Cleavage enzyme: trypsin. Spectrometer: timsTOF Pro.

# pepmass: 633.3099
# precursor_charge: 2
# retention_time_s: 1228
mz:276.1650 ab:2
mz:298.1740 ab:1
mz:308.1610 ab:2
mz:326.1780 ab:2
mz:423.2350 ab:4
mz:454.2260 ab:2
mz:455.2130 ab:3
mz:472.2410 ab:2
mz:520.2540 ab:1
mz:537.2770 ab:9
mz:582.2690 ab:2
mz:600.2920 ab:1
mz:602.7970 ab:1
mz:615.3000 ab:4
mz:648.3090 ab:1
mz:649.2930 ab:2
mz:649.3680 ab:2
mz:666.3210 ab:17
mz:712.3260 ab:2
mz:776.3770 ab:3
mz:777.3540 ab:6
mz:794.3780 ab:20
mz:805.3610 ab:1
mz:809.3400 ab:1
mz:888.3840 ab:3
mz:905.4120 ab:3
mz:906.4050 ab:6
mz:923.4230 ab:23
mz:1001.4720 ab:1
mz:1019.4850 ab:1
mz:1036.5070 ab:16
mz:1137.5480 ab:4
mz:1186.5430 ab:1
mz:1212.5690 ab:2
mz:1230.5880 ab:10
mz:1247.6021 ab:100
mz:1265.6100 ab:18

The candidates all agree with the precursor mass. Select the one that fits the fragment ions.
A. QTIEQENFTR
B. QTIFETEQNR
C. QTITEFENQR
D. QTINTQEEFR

A fits best.

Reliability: very high
Explained peaks:
y2: 276.1650
y3: 423.2350
b4-18: 454.2260
b4-17: 455.2130
b4: 472.2410
y4-17: 520.2540
y4: 537.2770
b5: 600.2920
y5-18: 648.3090
y5-17: 649.2930
y5: 666.3210
y6-18: 776.3770
y6-17: 777.3540
y6: 794.3780
y7-18: 905.4120
y7-17: 906.4050
y7: 923.4230
y8-17: 1019.4850
y8: 1036.5070
y9: 1137.5480
precursor: 1265.6100